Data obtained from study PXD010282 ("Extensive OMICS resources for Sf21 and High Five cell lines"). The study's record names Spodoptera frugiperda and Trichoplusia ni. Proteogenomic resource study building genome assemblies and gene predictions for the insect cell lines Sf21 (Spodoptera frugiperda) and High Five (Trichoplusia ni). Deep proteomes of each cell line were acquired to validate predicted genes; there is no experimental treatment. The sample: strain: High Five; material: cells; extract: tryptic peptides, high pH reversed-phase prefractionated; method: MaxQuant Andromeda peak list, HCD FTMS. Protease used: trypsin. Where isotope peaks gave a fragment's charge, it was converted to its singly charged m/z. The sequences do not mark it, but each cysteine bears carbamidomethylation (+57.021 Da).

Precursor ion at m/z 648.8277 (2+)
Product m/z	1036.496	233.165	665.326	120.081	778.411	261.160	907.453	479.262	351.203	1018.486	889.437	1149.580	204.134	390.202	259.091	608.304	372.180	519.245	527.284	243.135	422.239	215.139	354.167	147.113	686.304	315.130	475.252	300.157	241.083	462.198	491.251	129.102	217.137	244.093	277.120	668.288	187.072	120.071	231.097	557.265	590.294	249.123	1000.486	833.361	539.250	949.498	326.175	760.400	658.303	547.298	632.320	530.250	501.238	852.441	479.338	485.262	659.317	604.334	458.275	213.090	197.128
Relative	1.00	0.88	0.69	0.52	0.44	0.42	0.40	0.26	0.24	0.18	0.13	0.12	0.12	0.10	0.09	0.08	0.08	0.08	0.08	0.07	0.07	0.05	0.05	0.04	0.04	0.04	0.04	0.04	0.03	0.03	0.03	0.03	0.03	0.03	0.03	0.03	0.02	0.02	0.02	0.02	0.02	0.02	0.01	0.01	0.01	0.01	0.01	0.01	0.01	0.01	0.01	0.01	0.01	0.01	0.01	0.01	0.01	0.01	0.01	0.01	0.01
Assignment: FLEELGEGAFGK
Confidence in the match: 0.99
Modifications: none
Formula: C60H89N13O19
Theoretical neutral mass: 1295.6398 Da
Precursor error: +0.8 ppm
Explained intensity: 91%
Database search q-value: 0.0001
Measured neutral mass: 1295.641 Da
Residues whose order the peaks leave open: none
Assignments: 120.081 = Imm-F, 129.102 = y1-H2O, 147.113 = y1, 187.072 = int GE, 204.134 = y2, 215.139 = int LE-CO, 231.097 = int EE-CO, 233.165 = a2, 241.083 = int EE-H2O, 243.135 = int LE, 244.093 = int GEG, 259.091 = int EE, 261.160 = b2, 300.157 = int ELG, 315.130 = int GEGA, 351.203 = y3, 390.202 = b3, 422.239 = y4, 479.262 = y5, 485.262 = int LEEL, 491.251 = a4, 501.238 = b4-H2O, 519.245 = b4, 590.294 = y6-H2O, 608.304 = y6, 665.326 = y7, 760.400 = y8-H2O, 778.411 = y8, 889.437 = y9-H2O, 907.453 = y9, 1018.486 = y10-H2O, 1036.496 = y10, 1149.580 = y11